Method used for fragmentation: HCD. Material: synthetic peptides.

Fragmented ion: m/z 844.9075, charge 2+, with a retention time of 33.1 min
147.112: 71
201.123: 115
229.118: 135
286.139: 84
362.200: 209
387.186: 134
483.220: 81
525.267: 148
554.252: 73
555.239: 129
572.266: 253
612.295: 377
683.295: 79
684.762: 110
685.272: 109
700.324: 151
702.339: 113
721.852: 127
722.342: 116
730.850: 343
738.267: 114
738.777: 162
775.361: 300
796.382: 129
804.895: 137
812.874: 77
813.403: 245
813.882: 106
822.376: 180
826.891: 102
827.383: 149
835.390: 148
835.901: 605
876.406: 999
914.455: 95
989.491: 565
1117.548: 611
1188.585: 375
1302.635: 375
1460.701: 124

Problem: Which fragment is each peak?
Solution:
m/z 147.112: y1
m/z 201.123: a2
m/z 229.118: b2
m/z 286.139: b3
m/z 362.200: y3
m/z 387.186: b4
m/z 483.220: b5-H2O
m/z 525.267: y4
m/z 554.252: b6-H2O
m/z 555.239: b6-NH3
m/z 572.266: b6
m/z 612.295: y5
m/z 683.295: b7-NH3
m/z 700.324: b7
m/z 702.339: y12^2
m/z 721.852: y13-H2O^2
m/z 722.342: y13-NH3^2
m/z 730.850: y13^2
m/z 775.361: y6
m/z 796.382: b8-NH3
m/z 813.403: b8
m/z 835.901: precursor-H2O^2
m/z 876.406: y7
m/z 914.455: b9
m/z 989.491: y8
m/z 1117.548: y9
m/z 1188.585: y10
m/z 1302.635: y11
m/z 1460.701: y13

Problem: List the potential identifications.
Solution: DLGTNAQITYSYSQK
Match probability: 0.99